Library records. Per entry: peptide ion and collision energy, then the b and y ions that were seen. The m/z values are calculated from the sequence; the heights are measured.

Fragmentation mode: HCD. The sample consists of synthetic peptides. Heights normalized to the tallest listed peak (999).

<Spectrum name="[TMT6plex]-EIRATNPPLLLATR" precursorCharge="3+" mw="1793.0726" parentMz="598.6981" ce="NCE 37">
<masses>175.119 276.167 314.703 347.204 359.213 392.258 400.745 440.784 457.766 460.288 472.297 506.293 554.819 573.372 611.361 667.903 686.456 718.441 724.445 759.964 783.509 800.483 810.488 880.561 914.526 994.604</masses>
<heights>695 87 217 130 217 130 87 652 739 174 130 348 174 261 999 869 174 348 391 217 565 43 87 478 87 43</heights>
<ann>"y1" "y2" "b3^2" "y3" "b1" "y7^2" "b5^2" "y8^2" "b6^2" "y4" "b2" "b7^2" "b8^2" "y5" "b9^2" "b10^2" "y6" "y13^2" "b11^2" "b12^2" "y7" "b5" "b13^2" "y8" "b6" "y9"</ann>
</Spectrum>

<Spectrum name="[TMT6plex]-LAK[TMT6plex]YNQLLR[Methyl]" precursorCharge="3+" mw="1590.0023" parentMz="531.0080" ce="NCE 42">
<masses>189.135 302.219 343.254 386.278 414.291 415.303 467.810 524.831 543.361 588.861 589.366 624.885 645.403 657.404 701.945 820.468 1248.763</masses>
<heights>999 70 270 370 140 70 230 619 80 879 320 250 210 100 60 120 30</heights>
<ann>"y1" "y2" "b1" "b3^2" "b2" "y3" "b4^2" "b5^2" "y4" "b6^2" "y7^2" "y8^2" "b7^2" "y5" "b8^2" "y6" "y8"</ann>
</Spectrum>

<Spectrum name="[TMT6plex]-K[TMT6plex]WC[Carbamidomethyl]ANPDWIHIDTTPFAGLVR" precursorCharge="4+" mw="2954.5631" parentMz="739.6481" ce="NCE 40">
<masses>175.119 294.218 380.229 387.257 444.293 467.273 502.791 515.330 559.813 587.428 589.645 608.339 662.398 663.862 665.853 758.892 815.434 860.499 883.964 933.538 961.547 1004.575 1076.573 1118.618 1189.658 1326.716 1330.698</masses>
<heights>120 10 10 20 30 60 50 40 290 30 30 30 40 10 999 250 100 50 10 20 170 20 220 60 140 50 50</heights>
<ann>"y1" "b1^2" "y7^2" "b2^2" "y4" "b3^2" "b4^2" "y5" "b5^2" "b1" "b10^3" "b6^2" "y6" "y12^2" "b7^2" "b8^2" "b9^2" "y8" "b10^2" "b3" "y9" "b4" "y10" "b5" "y11" "y12" "b7"</ann>
</Spectrum>

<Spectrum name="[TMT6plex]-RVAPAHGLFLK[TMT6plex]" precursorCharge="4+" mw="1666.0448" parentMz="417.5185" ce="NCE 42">
<masses>193.639 243.174 278.692 287.847 306.854 327.218 362.737 376.276 386.271 431.266 459.777 485.340 489.360 516.319 556.377 636.428 653.430 724.467 806.534</masses>
<heights>30 10 90 200 50 190 999 559 40 220 390 10 360 20 40 130 40 140 10</heights>
<ann>"b1^2" "b2^2" "b3^2" "b6^3" "b7^3" "b4^2" "b5^2" "y1" "b1" "b6^2" "b7^2" "b2" "y2" "b8^2" "b3" "y3" "b4" "b5" "y5"</ann>
</Spectrum>

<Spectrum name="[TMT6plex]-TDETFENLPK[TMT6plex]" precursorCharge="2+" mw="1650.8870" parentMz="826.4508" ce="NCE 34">
<masses>331.218 376.276 446.245 473.328 575.287 586.413 676.335 700.456 823.404 829.498 952.446 976.567 1066.489 1077.614 1179.573 1206.657</masses>
<heights>100 100 330 999 130 90 90 80 60 50 100 30 150 20 100 20</heights>
<ann>"b1" "y1" "b2" "y2" "b3" "y3" "b4" "y4" "b5" "y5" "b6" "y6" "b7" "y7" "b8" "y8"</ann>
</Spectrum>

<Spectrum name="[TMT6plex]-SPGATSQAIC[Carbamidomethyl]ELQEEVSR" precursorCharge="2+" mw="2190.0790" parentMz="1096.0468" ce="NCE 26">
<masses>175.119 262.151 317.202 361.219 471.276 490.262 542.314 619.305 643.361 858.452 860.447 929.489 937.949 1042.573 1149.521 1202.604 1262.604 1333.642 1548.732</masses>
<heights>60 70 789 140 60 130 100 70 100 90 150 120 999 190 180 70 70 90 60</heights>
<ann>"y1" "y2" "b1" "y3" "b3" "y4" "b4" "y5" "b5" "b7" "y7" "b8" "y17^2" "b9" "y9" "b10" "y10" "y11" "y13"</ann>
</Spectrum>

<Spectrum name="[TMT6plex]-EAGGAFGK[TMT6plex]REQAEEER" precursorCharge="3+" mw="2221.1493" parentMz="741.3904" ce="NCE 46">
<masses>175.119 304.162 359.213 430.250 433.204 487.271 544.293 562.247 588.843 615.330 633.284 702.376 761.342 762.398 819.420 830.962 890.385 932.479</masses>
<heights>999 689 410 100 190 90 200 30 40 220 70 20 90 80 50 20 100 40</heights>
<ann>"y1" "y2" "b1" "b2" "y3" "b3" "b4" "y4" "b8^2" "b5" "y5" "y9^2" "y6" "b6" "b7" "b12^2" "y7" "y15^2"</ann>
</Spectrum>